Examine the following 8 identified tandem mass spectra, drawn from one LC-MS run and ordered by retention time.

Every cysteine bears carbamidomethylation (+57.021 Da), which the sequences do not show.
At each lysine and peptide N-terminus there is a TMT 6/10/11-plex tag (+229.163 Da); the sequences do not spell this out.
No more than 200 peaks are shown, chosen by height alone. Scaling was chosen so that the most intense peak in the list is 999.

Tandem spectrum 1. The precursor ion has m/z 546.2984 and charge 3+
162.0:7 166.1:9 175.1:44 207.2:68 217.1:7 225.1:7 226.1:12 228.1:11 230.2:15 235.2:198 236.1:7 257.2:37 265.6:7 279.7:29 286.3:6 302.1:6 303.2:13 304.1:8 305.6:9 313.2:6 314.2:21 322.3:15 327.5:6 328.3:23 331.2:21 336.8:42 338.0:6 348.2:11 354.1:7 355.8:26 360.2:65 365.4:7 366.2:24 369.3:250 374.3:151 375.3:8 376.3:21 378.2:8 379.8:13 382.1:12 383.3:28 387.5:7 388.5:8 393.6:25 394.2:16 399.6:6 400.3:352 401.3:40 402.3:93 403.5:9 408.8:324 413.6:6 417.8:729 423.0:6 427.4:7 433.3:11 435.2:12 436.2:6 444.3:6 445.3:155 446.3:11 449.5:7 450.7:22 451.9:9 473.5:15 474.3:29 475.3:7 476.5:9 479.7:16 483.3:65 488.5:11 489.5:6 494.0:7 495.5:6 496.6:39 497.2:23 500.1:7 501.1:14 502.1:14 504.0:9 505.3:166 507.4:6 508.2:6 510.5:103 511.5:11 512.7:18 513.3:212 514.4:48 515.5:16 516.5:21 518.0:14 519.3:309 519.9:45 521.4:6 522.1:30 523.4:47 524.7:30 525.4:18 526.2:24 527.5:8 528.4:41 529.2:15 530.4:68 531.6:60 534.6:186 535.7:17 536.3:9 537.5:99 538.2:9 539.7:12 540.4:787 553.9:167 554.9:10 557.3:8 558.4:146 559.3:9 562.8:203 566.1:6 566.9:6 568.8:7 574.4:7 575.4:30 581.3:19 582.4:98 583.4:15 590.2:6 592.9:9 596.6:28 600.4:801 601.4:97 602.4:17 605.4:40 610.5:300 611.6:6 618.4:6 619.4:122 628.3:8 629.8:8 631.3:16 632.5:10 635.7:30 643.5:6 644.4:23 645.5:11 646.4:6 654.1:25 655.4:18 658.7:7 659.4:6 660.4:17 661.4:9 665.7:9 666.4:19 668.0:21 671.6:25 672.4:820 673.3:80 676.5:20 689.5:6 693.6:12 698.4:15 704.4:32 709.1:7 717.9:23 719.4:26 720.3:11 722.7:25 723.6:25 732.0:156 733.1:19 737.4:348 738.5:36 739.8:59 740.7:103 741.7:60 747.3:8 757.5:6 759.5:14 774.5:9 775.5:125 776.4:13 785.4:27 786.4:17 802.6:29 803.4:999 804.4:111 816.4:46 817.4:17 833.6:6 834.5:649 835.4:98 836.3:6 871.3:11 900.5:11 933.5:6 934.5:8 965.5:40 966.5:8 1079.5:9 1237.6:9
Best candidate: TNLNMPHSLPQR
Confidence: 99%
Elemental formula: C67[13C]4H118N21[15N]O20S; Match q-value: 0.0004; Taxon: Homo sapiens; Stretches of unproven order: none
Interpreted peaks:
- y1, 175.1
- y4^2, 257.2
- b1, 331.2
- y6^2, 369.3
- y3, 400.3
- y3+i, 401.3
- b5^2, 402.3
- y7-18^2, 408.8
- y7^2, 417.8
- b2, 445.3
- b2+i, 446.3
- y8^2, 483.3
- b7-18^2, 510.5
- y4, 513.3
- y4+i, 514.4
- b7^2, 519.3
- a3, 530.4
- b8-18^2, 553.9
- b3, 558.4
- b3+i, 559.3
- b8^2, 562.8
- y5-18, 582.4
- y5-18+i, 583.4
- y5, 600.4
- y5+i, 601.4
- b9-18^2, 610.5
- b9^2, 619.4
- a4, 644.4
- y11^2, 654.1
- b10^2, 668.0
- b4, 672.4
- b4+i, 673.3
- y6-18, 719.4
- y6-18+i, 720.3
- b11^2, 732.0
- y6, 737.4
- y6+i, 738.5
- a5, 775.5
- b5-18, 785.4
- b5-18+i, 786.4
- b5, 803.4
- b5+i, 804.4
- y7-18, 816.4
- y7-18+i, 817.4
- y7, 834.5
- y7+i, 835.4
- y8, 965.5
- y8+i, 966.5

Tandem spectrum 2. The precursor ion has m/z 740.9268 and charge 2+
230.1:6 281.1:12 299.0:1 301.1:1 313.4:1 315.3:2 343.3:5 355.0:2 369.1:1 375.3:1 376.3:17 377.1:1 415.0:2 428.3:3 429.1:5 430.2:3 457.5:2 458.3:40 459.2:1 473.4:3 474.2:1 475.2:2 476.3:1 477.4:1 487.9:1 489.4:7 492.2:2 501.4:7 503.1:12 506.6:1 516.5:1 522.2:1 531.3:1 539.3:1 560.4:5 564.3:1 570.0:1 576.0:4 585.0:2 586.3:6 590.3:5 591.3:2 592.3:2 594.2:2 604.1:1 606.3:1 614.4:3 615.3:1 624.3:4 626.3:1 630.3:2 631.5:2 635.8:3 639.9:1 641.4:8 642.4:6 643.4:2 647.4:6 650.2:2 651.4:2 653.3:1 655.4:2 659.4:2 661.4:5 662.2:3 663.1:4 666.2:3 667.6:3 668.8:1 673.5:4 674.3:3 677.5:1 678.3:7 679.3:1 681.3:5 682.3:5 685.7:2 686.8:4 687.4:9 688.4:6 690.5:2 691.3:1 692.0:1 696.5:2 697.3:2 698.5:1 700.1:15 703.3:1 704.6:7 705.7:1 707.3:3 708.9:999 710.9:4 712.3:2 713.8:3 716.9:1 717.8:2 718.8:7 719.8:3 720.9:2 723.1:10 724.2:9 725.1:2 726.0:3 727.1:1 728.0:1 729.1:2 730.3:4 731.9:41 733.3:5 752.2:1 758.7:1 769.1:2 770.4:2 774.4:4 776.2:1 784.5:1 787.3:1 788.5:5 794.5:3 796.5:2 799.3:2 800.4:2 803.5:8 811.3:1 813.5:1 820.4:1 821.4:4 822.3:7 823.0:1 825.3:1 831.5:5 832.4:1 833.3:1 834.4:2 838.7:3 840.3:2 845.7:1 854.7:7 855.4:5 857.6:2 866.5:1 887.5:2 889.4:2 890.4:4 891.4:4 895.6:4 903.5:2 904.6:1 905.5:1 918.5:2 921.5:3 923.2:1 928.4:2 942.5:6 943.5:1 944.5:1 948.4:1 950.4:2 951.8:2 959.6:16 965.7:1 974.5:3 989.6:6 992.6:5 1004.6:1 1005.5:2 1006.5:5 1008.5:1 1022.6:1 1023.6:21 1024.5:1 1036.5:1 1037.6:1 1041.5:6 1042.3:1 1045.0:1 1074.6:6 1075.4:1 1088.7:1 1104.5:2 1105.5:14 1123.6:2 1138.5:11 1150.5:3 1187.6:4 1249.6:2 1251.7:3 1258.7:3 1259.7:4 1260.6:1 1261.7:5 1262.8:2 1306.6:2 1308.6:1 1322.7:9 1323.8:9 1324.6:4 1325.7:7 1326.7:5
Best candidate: LDQTM(ox)SALK
Confidence: 90%
Elemental formula: C58[13C]8H115N13[15N]2O20S; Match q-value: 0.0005; Taxon: Homo sapiens; Stretches of unproven order: L1-D2, Q3-K9
Interpreted peaks:
- b2, 458.3
- b2+i, 459.2
- parent-18^2, 731.9
- y7, 1023.6
- y7+i, 1024.5

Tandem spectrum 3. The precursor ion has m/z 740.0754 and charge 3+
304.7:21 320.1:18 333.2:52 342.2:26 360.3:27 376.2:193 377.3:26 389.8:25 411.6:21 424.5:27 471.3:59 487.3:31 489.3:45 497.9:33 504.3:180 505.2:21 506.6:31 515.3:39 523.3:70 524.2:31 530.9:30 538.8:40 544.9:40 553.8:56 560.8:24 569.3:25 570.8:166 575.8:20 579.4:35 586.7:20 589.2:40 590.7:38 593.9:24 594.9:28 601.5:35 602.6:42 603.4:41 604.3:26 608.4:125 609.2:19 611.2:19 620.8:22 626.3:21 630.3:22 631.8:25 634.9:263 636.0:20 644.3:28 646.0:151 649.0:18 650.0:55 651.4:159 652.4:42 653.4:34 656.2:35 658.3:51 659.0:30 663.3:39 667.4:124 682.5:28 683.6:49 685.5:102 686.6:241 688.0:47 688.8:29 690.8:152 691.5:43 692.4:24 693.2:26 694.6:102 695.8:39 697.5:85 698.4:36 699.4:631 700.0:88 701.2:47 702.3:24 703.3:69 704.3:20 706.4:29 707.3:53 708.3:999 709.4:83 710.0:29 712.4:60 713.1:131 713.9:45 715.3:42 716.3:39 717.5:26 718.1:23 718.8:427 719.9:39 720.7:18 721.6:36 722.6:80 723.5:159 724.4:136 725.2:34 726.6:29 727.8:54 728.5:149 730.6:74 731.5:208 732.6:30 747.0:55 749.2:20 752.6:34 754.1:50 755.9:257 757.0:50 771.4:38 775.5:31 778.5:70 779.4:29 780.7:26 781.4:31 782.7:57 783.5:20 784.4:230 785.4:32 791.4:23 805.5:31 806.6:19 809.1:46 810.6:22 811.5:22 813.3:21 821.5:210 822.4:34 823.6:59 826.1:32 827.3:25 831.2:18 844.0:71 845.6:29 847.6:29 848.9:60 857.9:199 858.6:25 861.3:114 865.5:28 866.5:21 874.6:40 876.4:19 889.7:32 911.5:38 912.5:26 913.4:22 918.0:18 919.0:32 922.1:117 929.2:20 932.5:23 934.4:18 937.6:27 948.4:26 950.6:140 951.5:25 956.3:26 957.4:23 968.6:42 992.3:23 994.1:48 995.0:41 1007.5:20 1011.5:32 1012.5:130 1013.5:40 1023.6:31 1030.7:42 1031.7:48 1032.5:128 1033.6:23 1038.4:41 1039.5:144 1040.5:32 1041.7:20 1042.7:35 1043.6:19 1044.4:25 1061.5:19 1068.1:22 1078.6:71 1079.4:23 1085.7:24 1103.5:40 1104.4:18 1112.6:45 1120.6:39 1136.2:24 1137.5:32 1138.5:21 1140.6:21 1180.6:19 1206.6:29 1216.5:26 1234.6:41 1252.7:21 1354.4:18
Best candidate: AAVHGLSM(ox)QQEIGFQK
Confidence: 99%
Elemental formula: C92[13C]8H162N24[15N]2O28S; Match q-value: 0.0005; Taxon: Homo sapiens; Stretches of unproven order: A1-V3, G5-L6
Interpreted peaks:
- y1, 376.2
- y1+i, 377.3
- b3, 471.3
- y2, 504.3
- y2+i, 505.2
- b9^2, 570.8
- b4, 608.4
- b4+i, 609.2
- b10^2, 634.9
- y3, 651.4
- y3+i, 652.4
- b11-17^2 or b11-18^2, 690.8
- b11^2, 699.4
- y4, 708.3
- y4+i, 709.4
- b12^2, 755.9
- b6, 778.5
- b6+i, 779.4
- b13^2, 784.4
- y5, 821.5
- y5+i, 822.4
- b14^2, 857.9
- b7, 865.5
- b15^2, 922.1
- y6, 950.6
- y6+i, 951.5
- b8, 1012.5
- b8+i, 1013.5
- y7, 1078.6
- y7+i, 1079.4
- b9, 1140.6
- y8, 1206.6

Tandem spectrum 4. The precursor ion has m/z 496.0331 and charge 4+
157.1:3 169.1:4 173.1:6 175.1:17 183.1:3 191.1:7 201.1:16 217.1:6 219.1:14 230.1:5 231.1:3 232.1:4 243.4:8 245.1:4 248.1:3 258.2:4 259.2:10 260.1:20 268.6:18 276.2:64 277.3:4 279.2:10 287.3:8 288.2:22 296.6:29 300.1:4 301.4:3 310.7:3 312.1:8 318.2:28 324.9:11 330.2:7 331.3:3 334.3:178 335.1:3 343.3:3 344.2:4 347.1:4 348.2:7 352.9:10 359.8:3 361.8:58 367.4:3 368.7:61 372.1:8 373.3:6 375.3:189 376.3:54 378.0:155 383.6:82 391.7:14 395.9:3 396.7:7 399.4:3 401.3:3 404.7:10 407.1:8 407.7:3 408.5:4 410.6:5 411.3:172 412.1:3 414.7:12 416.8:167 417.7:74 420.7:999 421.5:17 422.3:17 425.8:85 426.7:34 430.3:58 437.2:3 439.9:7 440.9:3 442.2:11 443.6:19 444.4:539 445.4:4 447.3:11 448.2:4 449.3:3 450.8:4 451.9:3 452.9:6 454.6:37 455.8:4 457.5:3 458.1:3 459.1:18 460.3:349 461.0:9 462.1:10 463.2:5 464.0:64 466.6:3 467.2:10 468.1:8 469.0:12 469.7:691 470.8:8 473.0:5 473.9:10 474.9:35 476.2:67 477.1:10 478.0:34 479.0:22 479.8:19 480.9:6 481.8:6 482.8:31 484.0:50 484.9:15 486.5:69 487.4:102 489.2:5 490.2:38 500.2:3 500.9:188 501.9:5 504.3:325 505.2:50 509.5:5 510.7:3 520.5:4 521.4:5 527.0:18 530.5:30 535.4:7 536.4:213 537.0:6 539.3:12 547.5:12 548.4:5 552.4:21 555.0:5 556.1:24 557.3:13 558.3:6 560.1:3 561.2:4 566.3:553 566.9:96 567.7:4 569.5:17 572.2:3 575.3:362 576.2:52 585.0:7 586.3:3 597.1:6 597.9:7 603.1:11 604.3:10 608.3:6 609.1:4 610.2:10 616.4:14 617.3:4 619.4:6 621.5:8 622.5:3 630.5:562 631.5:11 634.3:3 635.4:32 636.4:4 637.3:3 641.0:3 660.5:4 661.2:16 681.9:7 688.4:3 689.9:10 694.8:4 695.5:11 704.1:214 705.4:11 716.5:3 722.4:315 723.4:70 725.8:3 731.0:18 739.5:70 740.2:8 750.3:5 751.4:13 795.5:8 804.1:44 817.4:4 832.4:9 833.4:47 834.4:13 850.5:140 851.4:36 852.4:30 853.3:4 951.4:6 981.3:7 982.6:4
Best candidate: KYHLMQFAEVTR
Confidence: 99%
Elemental formula: C85[13C]8H147N21[15N]2O22S; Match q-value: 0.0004; Taxon: Homo sapiens; Stretches of unproven order: K1-Y2, T11-R12
Interpreted peaks:
- y2, 276.2
- y5^2, 288.2
- y6^2, 361.8
- y3, 375.3
- y3+i, 376.3
- y10^3, 411.3
- y7-18^2, 416.8
- b6^3, 420.7
- y7^2, 425.8
- b3^2, 444.4
- b7^3, 469.7
- b8-18^3 or y4-17, 487.4
- b4^2, 500.9
- y4, 504.3
- y4+i, 505.2
- b9^3, 536.4
- b5^2, 566.3
- y5, 575.3
- y5+i, 576.2
- b6^2, 630.5
- b7^2, 704.1
- y6, 722.4
- y6+i, 723.4
- b8^2, 739.5
- b9^2, 804.1
- y7-17, 833.4
- y7-17+i, 834.4
- y7, 850.5
- y7+i, 851.4

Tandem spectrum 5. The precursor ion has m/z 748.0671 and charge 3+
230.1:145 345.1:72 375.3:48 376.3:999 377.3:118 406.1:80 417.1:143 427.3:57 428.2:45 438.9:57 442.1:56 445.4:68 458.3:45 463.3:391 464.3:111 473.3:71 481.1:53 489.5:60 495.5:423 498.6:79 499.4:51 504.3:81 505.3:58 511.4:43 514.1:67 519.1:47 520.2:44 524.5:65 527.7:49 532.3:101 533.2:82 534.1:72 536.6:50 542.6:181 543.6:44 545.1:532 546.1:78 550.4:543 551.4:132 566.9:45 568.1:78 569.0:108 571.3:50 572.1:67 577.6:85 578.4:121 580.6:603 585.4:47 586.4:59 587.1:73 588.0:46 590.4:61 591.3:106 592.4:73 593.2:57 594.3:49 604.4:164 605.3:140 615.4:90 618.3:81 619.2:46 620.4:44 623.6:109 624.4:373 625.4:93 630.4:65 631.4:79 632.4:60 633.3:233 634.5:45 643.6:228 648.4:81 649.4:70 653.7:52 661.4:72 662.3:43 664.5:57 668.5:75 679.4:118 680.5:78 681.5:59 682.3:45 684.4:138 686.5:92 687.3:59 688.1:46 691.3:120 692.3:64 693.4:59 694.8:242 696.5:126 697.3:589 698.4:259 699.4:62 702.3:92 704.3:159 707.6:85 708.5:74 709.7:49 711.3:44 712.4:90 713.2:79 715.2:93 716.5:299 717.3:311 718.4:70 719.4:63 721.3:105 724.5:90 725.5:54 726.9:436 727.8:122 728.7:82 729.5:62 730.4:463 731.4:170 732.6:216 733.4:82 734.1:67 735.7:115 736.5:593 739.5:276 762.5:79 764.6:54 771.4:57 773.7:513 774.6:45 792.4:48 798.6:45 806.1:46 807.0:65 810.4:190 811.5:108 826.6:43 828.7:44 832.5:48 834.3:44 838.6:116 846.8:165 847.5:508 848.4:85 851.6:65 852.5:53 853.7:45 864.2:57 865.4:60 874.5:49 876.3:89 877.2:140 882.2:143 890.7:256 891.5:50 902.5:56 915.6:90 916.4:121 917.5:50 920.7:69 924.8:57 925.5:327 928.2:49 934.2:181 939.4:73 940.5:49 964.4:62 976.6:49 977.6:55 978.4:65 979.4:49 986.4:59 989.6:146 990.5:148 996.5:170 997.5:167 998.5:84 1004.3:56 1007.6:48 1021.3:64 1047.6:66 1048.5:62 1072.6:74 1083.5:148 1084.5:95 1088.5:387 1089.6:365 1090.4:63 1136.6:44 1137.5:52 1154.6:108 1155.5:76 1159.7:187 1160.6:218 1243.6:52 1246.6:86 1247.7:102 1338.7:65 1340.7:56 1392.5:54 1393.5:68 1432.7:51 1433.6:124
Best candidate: CTLSANLVASGELM(ox)SSK
Confidence: 99%
Elemental formula: C88[13C]8H166N22[15N]2O32S2; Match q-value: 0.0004; Taxon: Homo sapiens; Stretches of unproven order: C1-L3, A5-L7
Interpreted peaks:
- y1, 376.3
- y1+i, 377.3
- y2, 463.3
- y2+i, 464.3
- y3-18, 532.3
- y8^2, 542.6
- b8^2, 545.1
- y3, 550.4
- y3+i, 551.4
- b9^2, 580.6
- b3, 604.4
- b4, 691.3
- b4+i, 692.3
- y4, 697.3
- y4+i, 698.4
- b12^2, 717.3
- b13^2, 773.7
- y5-18, 792.4
- y5, 810.4
- y5+i, 811.5
- b6 or y15^2, 876.3
- b15^2, 890.7
- b16^2, 934.2
- y6, 939.4
- y6+i, 940.5
- y7-18, 978.4
- b7, 989.6
- y7, 996.5
- y8, 1083.5
- y8+i, 1084.5
- b8, 1088.5
- y9, 1154.6
- y9+i, 1155.5
- b9, 1159.7
- b10, 1246.6
- b12, 1432.7

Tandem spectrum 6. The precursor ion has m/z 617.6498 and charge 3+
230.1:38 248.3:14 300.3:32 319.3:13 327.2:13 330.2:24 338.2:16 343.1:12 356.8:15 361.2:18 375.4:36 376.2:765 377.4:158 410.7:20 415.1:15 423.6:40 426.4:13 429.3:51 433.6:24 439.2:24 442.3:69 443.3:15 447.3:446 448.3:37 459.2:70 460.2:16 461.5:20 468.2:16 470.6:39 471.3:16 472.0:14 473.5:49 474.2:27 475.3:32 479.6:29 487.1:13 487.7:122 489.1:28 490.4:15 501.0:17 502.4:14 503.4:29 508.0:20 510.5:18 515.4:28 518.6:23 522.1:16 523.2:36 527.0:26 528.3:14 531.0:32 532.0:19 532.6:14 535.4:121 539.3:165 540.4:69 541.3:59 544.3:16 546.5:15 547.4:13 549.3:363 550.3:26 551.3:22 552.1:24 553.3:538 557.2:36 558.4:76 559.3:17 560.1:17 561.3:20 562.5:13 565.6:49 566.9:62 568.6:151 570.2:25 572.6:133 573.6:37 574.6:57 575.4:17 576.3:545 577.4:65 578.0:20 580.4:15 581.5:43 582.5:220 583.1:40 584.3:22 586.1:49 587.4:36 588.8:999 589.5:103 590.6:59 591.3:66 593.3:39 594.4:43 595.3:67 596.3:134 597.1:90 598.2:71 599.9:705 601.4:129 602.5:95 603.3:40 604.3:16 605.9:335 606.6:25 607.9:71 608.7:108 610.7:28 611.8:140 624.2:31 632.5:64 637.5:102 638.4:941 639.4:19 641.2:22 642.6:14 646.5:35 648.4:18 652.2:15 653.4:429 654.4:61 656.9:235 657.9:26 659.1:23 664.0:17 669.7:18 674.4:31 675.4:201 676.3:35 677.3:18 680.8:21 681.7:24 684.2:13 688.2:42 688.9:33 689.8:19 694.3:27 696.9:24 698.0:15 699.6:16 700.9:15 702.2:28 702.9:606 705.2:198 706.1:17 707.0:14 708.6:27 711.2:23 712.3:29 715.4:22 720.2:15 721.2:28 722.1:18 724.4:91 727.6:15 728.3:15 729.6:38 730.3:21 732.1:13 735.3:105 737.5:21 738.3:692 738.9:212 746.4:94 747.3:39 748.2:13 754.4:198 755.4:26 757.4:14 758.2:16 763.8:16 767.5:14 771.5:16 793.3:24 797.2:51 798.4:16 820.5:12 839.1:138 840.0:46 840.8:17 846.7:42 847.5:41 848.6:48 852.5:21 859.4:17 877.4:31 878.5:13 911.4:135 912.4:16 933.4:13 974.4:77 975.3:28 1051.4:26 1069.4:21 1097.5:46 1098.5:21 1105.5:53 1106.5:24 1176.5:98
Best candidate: MLYCNWTGGYK
Confidence: 90%
Elemental formula: C79[13C]8H129N17[15N]2O21S2; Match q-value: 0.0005; Taxon: Homo sapiens; Stretches of unproven order: M1-L2, Y3-N5
Interpreted peaks:
- y1, 376.2
- b5-18^2, 447.3
- b2, 474.2
- y2, 539.3
- y2+i, 540.4
- b6^2, 549.3
- y3, 596.3
- b7^2, 599.9
- parent-18^3, 611.8
- y4, 653.4
- y4+i, 654.4
- b9^2, 656.9
- b10^2, 738.3
- y5, 754.4
- y5+i, 755.4
- b5, 911.4
- b5+i, 912.4
- b6, 1097.5
- b6+i, 1098.5

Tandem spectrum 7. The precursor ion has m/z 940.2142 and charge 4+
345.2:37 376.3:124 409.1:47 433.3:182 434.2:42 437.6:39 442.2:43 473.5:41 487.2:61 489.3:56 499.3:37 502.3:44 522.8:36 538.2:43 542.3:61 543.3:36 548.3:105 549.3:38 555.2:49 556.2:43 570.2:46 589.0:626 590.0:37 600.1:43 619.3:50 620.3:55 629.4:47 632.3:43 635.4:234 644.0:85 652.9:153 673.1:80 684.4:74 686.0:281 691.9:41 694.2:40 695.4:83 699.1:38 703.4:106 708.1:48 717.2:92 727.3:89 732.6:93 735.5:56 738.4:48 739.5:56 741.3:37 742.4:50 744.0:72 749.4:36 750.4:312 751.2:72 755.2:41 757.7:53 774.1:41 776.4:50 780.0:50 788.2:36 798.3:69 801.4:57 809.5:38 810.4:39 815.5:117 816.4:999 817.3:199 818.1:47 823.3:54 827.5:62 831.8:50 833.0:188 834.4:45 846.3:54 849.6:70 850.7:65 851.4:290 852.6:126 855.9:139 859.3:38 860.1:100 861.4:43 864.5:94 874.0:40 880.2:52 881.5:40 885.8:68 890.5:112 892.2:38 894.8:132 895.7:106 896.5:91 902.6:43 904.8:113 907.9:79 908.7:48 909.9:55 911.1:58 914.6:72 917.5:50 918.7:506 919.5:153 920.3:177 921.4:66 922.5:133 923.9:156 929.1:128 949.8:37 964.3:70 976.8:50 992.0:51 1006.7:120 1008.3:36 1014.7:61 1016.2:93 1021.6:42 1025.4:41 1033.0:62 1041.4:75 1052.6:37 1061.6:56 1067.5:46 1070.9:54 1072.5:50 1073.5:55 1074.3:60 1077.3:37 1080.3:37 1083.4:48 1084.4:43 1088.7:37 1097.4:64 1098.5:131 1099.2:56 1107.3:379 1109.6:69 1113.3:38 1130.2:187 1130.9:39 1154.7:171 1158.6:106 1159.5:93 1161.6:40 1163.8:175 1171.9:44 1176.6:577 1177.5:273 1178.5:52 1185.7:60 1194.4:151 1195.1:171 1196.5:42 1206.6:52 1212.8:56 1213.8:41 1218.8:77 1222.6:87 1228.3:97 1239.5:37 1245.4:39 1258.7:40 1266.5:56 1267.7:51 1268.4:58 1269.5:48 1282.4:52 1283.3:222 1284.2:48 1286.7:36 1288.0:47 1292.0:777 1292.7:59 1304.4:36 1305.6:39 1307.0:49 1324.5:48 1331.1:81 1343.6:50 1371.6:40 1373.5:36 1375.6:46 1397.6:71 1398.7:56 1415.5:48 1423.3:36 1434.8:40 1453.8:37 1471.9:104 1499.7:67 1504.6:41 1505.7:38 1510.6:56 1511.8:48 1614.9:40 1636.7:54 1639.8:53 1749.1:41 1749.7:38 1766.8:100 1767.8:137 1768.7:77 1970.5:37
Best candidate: DASEALPTDQLENNELNELQQPDLTDSDGK
Confidence: 99%
Elemental formula: C151[13C]8H255N39[15N]2O63; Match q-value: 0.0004; Taxon: Homo sapiens; Stretches of unproven order: A2-E4, P7-L11, L16-E18, P22-L24
Interpreted peaks:
- b1, 345.2
- y1, 376.3
- y2, 433.3
- y2+i, 434.2
- y3, 548.3
- y3+i, 549.3
- y9^2, 589.0
- b4, 632.3
- y4, 635.4
- y10^2, 652.9
- b11^2, 686.0
- b5, 703.4
- y11^2, 717.2
- y5, 750.4
- y5+i, 751.2
- b6, 816.4
- b6+i, 817.3
- y6, 851.4
- y6+i, 852.6
- b14^2, 864.5
- b15^2, 929.1
- y16^2, 1016.2
- b18^2, 1107.3
- y18^2, 1130.2
- b19-18^2, 1154.7
- y9-18, 1158.6
- y9-18+i, 1159.5
- b19^2, 1163.8
- y9, 1176.6
- y9+i, 1177.5
- y19^2, 1194.4
- b21^2, 1292.0
- b22-18^2, 1331.1
- y24^2, 1471.9
- b12, 1499.7

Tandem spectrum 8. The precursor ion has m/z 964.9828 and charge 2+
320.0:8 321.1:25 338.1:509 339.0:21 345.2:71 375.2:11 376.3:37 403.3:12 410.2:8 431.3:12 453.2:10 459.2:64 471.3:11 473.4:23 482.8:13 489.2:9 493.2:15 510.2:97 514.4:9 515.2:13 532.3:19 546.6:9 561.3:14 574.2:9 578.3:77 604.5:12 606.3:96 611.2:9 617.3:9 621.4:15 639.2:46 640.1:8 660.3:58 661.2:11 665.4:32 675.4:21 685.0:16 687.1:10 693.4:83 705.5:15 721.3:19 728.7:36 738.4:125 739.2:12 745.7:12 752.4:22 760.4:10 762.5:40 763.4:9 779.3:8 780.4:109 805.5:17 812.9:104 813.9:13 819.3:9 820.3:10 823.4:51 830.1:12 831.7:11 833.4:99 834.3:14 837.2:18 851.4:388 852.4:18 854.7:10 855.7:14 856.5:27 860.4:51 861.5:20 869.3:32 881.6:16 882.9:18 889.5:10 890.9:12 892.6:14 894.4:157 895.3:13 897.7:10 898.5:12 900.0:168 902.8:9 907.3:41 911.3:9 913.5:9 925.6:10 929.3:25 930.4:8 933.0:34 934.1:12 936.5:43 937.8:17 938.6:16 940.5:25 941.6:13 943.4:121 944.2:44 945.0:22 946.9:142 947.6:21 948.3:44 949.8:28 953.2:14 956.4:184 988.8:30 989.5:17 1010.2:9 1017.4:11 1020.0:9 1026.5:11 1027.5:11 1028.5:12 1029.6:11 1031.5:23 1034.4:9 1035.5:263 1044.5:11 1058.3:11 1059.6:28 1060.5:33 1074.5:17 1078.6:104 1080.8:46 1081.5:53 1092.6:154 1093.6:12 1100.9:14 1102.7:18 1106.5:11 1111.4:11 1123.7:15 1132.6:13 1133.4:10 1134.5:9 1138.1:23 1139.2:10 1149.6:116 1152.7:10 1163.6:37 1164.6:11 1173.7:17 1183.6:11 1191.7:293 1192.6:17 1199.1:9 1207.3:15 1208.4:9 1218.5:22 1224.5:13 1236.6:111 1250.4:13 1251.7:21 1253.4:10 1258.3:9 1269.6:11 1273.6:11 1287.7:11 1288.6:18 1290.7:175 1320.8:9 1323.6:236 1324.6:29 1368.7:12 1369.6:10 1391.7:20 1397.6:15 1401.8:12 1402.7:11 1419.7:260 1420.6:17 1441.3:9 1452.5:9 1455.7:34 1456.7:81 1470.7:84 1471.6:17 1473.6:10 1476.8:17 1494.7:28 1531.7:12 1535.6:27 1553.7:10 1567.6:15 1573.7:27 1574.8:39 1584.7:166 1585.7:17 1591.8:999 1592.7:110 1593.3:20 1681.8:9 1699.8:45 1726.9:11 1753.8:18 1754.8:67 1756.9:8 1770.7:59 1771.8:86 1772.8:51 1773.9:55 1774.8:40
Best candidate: DNFSSAIAGVVEGDYR
Confidence: 99%
Elemental formula: C81[13C]4H130N21[15N]O29; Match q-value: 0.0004; Taxon: Homo sapiens; Stretches of unproven order: I7-A8, G13-D14
Interpreted peaks:
- y2-17, 321.1
- y2, 338.1
- b1, 345.2
- b2, 459.2
- y4, 510.2
- a3, 578.3
- b3, 606.3
- y5, 639.2
- y5+i, 640.1
- a4, 665.4
- b4-18, 675.4
- b4, 693.4
- y6, 738.4
- a5, 752.4
- b5-18, 762.5
- b5, 780.4
- a6, 823.4
- b6-18, 833.4
- b6-18+i, 834.3
- b6, 851.4
- b6+i, 852.4
- y8, 894.4
- y8+i, 895.3
- a7, 936.5
- b8, 1035.5
- y10-18, 1060.5
- y10, 1078.6
- b9, 1092.6
- b9+i, 1093.6
- y11, 1149.6
- a10, 1163.6
- b10, 1191.7
- b10+i, 1192.6
- y12-18, 1218.5
- y12, 1236.6
- b11, 1290.7
- y13, 1323.6
- y13+i, 1324.6
- b12, 1419.7
- b12+i, 1420.6
- y14, 1470.7
- y14+i, 1471.6
- b14-18, 1573.7
- b14-17, 1574.8
- y15, 1584.7
- y15+i, 1585.7
- b14, 1591.8
- b14+i, 1592.7
- b15, 1754.8

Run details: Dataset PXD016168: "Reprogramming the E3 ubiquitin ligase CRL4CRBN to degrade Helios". The sample material stems from Homo sapiens. Recorded for this sample: run type: fraction series; strain: Jurkat; material: cells; health: T-cell acute lymphoblastic leukemia cell line; time: 4 hours; tmt channels: vehicle (DMSO) x3, ALV1 1 µM, ALV2 1 µM; fraction: 2. Protein cleavage by trypsin. The mass spectrometer used was Orbitrap Fusion Lumos, with CID as the fragmentation method. Fragment tolerance: 0.5 m/z.